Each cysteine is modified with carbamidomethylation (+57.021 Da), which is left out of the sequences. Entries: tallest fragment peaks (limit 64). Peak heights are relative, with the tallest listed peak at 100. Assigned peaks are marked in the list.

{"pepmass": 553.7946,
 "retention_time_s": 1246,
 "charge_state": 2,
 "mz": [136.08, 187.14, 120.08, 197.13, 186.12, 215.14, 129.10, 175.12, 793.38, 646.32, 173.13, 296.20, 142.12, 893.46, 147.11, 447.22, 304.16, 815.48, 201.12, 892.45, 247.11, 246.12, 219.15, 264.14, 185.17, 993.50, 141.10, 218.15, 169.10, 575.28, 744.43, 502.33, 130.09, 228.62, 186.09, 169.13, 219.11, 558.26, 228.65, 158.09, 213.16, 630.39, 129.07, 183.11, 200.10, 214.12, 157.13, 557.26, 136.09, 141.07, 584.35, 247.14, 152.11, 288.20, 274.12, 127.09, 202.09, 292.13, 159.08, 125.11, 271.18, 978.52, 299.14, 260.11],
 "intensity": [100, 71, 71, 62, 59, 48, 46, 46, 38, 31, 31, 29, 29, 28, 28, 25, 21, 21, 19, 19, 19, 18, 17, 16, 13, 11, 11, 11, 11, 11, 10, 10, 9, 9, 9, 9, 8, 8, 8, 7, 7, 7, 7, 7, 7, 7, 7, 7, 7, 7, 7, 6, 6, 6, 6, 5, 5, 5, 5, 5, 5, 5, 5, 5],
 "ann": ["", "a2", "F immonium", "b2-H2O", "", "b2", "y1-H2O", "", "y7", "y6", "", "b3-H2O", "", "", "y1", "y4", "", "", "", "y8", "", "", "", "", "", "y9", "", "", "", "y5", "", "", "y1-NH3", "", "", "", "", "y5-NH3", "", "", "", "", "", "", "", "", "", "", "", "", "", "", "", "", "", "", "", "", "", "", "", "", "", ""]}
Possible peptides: {"ITVFAQGNEK": "99%"}
Modified residues: none
Theoretical neutral mass: 1105.5768 Da
Backbone bonds with an ion: 7 of 9
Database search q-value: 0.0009
Precursor neutral mass: 1105.575 Da
Order taken from the database: G7-E9

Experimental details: Digestion enzyme: trypsin. Which instrument and fragmentation? Q Exactive HF and HCD.